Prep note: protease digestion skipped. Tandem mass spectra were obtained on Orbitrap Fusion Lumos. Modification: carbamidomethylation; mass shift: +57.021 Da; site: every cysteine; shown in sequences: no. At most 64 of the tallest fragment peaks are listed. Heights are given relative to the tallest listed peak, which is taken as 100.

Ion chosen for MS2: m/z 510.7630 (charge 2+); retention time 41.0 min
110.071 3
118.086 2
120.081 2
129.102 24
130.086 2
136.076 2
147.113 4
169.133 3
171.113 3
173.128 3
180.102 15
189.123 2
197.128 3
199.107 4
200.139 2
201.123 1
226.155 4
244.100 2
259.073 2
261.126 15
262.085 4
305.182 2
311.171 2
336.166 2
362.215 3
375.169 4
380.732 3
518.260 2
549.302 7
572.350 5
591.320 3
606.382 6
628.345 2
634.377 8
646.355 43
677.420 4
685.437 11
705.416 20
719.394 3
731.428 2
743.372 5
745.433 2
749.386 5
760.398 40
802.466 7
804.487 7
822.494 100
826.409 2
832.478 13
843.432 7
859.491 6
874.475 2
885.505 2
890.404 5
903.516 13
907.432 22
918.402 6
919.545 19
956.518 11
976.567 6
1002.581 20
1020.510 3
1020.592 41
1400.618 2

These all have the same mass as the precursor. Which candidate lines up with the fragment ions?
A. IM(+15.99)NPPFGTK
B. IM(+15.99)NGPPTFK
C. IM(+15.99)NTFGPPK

Result: A, IM(+15.99)NPPFGTK. Number of matched b and y ions: 8 for A, 6 for B and 6 for C.

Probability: 99%
Labelled peaks:
147.11	y(1) +K
305.18	y(3) +GT
549.30	y(5) +PF
646.36	y(6) +P
760.40	y(7) +N
907.43	y(8) +M(+15.99)
261.13	b(2) +IM(+15.99)
375.17	b(3) +N
129.10	y(1)-18
130.09	y(1)-17
628.35	y(6)-18
743.37	y(7)-17
843.43	y(8)-64
890.40	y(8)-17
197.13	b(2)-64
311.17	b(3)-64
1020.51	precursor
120.08	Imm-F